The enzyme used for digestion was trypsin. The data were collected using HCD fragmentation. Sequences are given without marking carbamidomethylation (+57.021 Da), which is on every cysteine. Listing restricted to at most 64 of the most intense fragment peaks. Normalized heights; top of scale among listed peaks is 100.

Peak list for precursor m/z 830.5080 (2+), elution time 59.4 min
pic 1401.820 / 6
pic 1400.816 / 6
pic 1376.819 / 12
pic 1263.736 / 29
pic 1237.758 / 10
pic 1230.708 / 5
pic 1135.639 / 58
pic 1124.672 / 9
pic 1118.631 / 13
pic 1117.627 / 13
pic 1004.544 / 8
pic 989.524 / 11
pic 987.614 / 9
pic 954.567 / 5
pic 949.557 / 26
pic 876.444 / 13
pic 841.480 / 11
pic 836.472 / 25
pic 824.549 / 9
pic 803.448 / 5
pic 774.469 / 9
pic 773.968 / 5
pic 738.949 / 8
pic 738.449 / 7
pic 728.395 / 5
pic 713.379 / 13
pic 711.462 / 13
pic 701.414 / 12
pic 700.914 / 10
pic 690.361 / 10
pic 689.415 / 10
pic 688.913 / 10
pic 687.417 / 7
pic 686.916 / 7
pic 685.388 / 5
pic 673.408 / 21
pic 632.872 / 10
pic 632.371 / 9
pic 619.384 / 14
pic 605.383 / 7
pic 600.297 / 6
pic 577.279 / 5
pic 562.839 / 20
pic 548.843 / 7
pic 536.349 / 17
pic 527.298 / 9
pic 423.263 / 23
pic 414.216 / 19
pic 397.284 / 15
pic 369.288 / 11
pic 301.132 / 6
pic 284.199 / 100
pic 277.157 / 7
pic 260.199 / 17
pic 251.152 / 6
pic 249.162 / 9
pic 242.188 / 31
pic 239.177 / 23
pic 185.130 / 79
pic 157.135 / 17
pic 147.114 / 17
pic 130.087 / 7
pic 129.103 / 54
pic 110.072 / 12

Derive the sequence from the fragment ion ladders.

The 2+ precursor at m/z 830.5080 corresponds to a neutral mass of 1659.001 Da.

Here is the y series, read from the C-terminus and starting from water plus a proton (19.018):
y1 147.114: +128.096 = K
y2 260.199: +113.085 = L/I
y3 423.263: +163.064 = Y
y4 536.349: +113.086 = L/I
y5 673.408: +137.059 = H
y6 836.472: +163.064 = Y
y7 949.557: +113.085 = L/I
y8 1135.639: +186.082 = W
y9 1263.736: +128.097 = K
y10 1376.819: +113.083 = L/I
From: last y ion; to: whole peptide (MH+); difference: 283.19 = a gap, left open

Series: b; read from: N-terminus; start: a proton (1.007):
b2 185.130: +184.123 = possibly A + L/I
b3 284.199: +99.069 = V
b4 397.284: +113.085 = L/I
b6 711.462: +314.178 = possibly K + W
b7 824.549: +113.087 = L/I
b8 987.614: +163.065 = Y
b9 1124.672: +137.058 = H
b10 1237.758: +113.086 = L/I
b11 1400.816: +163.058 = Y
Whole peptide (MH+, less water) minus the last b ion: 241.18 = possibly K + L/I

Partial sequence: <gap 184.123>VLKWLYHLYLK. Each L may be isoleucine.

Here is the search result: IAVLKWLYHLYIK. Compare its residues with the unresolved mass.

184.123 Da is IA, whose residues add up to 184.121.
The whole peptide comes to 1658.991 Da, against 1659.001 measured.

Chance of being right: 99%
Annotated peaks: 284.199: b3+ | 185.130: b2+ | 1135.639: y8+ | 129.103: y1-H2O+ | 242.188: y2-H2O+ | 1263.736: y9+ | 949.557: y7+ | 836.472: y6+ | 423.263: y3+ | 673.408: y5+ | 562.839: b9++ | 414.216: int LYH | 260.199: y2+ | 536.349: y4+ | 147.114: y1+ | 157.135: a2+ | 397.284: b4+ | 619.384: b10++ | 711.462: b6+ | 110.072: immonium H | 1376.819: y10+ | 701.414: b11++ 13C | 369.288: a4+ | 700.914: b11++ | 1237.758: b10+ | 632.872: y9++ 13C | 689.415: y10++ 13C | 688.913: y10++ | 632.371: y9++ | 249.162: int LY-CO | 774.469: y12++ 13C | 1124.672: b9+ | 987.614: b8+ | 824.549: b7+ | 527.298: int LYHL | 738.949: y11++ 13C | 130.087: y1-NH3+ | 738.449: y11++ | 277.157: int LY | 600.297: int WLYH | 1401.820: b11+ 13C | 1400.816: b11+ | 301.132: int YH | 251.152: int HL | 577.279: int YHLY | 773.968: y12++